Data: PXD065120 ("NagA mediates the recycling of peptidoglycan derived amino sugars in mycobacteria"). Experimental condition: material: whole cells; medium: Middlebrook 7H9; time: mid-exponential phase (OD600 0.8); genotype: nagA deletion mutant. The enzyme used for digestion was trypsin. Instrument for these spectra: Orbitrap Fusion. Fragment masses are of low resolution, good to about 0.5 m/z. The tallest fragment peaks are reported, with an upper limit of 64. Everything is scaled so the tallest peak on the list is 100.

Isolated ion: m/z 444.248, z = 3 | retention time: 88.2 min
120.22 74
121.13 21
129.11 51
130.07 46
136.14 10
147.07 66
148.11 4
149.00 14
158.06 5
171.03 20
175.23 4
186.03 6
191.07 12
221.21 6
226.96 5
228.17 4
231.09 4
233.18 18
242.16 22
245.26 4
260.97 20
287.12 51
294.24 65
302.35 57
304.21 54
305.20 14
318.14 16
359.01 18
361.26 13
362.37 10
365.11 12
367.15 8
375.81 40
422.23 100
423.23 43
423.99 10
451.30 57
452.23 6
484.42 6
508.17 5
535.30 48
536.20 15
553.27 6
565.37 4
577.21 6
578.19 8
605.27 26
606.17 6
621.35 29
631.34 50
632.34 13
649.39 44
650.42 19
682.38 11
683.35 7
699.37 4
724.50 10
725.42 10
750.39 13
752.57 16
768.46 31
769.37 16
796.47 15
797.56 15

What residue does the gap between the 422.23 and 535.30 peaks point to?
Between the peaks lies a gap of 113.07, matching leucine or isoleucine (L/I), for which the residue mass is 113.08.

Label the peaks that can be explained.
147.07  y1
294.24  y2
365.11  y3
422.23  y4
535.30  y5
682.38  y6
304.21  b2
451.30  b3
649.39  b5
796.47  b6
129.11  y1-18
120.22  F immonium
452.23  b3 isotope
536.20  y5 isotope
650.42  b5 isotope
683.35  y6 isotope

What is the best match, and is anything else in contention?
  FRFPTFLGAFK - secure